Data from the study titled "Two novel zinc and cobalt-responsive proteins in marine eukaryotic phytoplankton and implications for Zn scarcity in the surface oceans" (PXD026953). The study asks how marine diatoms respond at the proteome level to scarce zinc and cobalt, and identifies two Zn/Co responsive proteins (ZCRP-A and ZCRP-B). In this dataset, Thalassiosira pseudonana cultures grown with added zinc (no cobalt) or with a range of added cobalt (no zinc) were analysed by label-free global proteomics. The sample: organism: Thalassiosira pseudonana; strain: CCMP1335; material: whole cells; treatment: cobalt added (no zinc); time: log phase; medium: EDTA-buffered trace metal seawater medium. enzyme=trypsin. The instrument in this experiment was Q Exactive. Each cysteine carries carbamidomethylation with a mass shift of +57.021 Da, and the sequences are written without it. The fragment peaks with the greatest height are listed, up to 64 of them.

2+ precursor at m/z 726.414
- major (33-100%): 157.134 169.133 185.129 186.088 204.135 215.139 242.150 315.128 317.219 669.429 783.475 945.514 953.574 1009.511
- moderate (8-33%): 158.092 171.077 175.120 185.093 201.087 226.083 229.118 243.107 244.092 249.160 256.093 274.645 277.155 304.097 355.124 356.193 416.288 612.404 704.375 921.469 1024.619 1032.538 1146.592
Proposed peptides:
* IAENAGINGPVVIGK: 0.99
Formula: C64H110N18O20; Share of listed intensity explained: 64%; Bonds covered: 9 of 14; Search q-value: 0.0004; Protein match: Chaperonin GroEL, chloroplastic (groEL, A0T0X0); Position in protein: 456-470; Observed mass: 1450.813 Da; Order not shown by the fragments: I1-A2, E3-N4, G6-I7, P10-V11, G14-K15
Marked peaks:
* 204.135 = y2 +GK
* 317.219 = y3 +I
* 416.288 = y4 +V
* 612.404 = y6 +PV
* 669.429 = y7 +G
* 783.475 = y8 +N
* 953.574 = y10 +GI
* 1024.619 = y11 +A
* 185.129 = b2 +IA
* 157.134 = a2
* 158.092 = int(NA-CO)
* 186.088 = int(NA)
* 201.087 = int(AE)
* 226.083 = int(EN-H2O)
* 242.150 = int(AGI)
* 243.107 = int(NAG)
* 244.092 = int(EN)
* 315.128 = int(AEN)
* 356.193 = int(NAGI)